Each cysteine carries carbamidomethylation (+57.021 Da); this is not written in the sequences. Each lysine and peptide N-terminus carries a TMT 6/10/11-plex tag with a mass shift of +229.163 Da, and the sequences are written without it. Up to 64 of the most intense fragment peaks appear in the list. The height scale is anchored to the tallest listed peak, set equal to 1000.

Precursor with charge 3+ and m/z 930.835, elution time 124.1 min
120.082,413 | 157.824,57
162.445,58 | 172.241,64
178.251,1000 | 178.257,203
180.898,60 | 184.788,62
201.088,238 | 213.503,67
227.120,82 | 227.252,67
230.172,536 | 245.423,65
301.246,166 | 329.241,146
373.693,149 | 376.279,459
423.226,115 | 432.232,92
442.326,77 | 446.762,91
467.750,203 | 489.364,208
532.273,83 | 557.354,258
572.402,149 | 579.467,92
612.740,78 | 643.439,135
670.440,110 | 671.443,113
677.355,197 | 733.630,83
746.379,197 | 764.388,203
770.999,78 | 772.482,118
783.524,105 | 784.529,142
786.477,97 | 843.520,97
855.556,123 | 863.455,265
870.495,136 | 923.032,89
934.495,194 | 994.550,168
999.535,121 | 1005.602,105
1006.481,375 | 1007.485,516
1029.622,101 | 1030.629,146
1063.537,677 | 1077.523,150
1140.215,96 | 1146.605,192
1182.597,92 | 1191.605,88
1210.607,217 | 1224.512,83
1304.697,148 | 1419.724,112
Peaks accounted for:
* 120.082 = F immonium
* 230.172 = intact tag
* 376.279 = y1
* 489.364 = y2
* 572.402 = y3-CH4SO
* 643.439 = y4-CH4SO
* 677.355 = b4
* 746.379 = b5-H2O
* 764.388 = b5
* 772.482 = y5-CH4SO
* 843.520 = y6-CH4SO
* 863.455 = b6
* 870.495 = b7-CH4SO
* 934.495 = b7
* 994.550 = y7
* 999.535 = b8-CH4SO
* 1029.622 = y8-CH4SO
* 1063.537 = b8
* 1146.605 = b9-CH4SO
* 1210.607 = b9
What it could be:
* AQTM(ox)SVAEFISSSLVSAEAM(ox)IK [0.90]
Mods: oxidation on M4 and oxidation on M20 | Monoisotopic mass: 2789.4597 Da | Share of listed intensity explained: 43% | Cleavages seen: 9 of 21 | Species: Desulfitobacterium hafniense | Stretches of unproven order: A1-M4, I10-V15, S16-M20

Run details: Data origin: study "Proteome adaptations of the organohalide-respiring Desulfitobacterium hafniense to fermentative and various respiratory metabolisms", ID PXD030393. Material from Desulfitobacterium hafniense DCB-2 was analysed. Sample conditions: strain: DCB-2; material: cells; extract: OFF-Gel peptide fraction; fraction: 02. The peptides result from digestion with trypsin. For these measurements the instrument was Orbitrap Fusion Lumos and fragmentation was done by HCD.